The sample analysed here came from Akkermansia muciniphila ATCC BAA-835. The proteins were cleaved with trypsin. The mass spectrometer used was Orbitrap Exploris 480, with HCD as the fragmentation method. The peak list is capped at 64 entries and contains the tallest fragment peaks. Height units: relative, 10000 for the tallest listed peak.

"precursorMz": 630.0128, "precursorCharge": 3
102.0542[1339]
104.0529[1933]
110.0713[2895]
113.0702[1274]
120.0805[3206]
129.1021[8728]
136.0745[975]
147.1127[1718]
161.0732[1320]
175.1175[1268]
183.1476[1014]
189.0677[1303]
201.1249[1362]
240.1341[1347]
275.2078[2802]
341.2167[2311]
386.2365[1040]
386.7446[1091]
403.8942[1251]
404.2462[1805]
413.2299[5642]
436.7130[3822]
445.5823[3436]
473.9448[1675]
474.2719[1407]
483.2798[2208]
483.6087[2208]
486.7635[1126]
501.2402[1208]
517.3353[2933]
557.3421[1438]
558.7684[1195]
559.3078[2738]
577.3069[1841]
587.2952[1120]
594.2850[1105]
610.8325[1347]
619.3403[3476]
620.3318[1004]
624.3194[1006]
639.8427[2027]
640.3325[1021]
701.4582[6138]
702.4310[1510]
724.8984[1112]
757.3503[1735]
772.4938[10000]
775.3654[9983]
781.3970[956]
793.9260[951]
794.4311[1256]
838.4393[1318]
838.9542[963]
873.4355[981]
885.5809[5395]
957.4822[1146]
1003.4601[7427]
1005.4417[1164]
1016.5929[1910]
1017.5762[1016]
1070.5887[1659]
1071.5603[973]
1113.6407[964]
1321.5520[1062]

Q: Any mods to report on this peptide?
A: None.

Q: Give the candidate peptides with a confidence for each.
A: GMLKESEPMLAALLEKK
ID confidence: 0.99
Competing matches: none in contention

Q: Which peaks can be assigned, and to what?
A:
| m/z | ion |
|---|---|
| 772.4938 | y7 |
| 775.3654 | b7 |
| 129.1021 | y1-H2O |
| 1003.4601 | b9 |
| 701.4582 | y6 |
| 413.2299 | b4-NH3 |
| 885.5809 | y8 |
| 436.7130 | b8++ |
| 517.3353 | y4 |
| 275.2078 | y2 |
| 104.0529 | Imm-M |
| 404.2462 | y3 |
| 757.3503 | b7-H2O |
| 147.1127 | y1 |
| 557.3421 | y10++ |
| 102.0542 | Imm-E |
| 161.0732 | a2 |
| 189.0677 | b2 |
| 558.7684 | b10++ |
| 594.2850 | b11++ |
| 386.7446 | y7++ |
| 386.2365 | y3-H2O |

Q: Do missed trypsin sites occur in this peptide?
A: Cleavage did not occur after K4 and K16; the total is 2.

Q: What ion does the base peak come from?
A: m/z 772.4938: y7, the last 7 residues (AALLEKK), charge 1+.

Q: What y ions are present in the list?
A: y1, y2, y3, y4, y6, y7, y8 and y10.

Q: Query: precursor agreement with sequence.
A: Since the calculated m/z is 630.0143, the error works out to -2.3 ppm.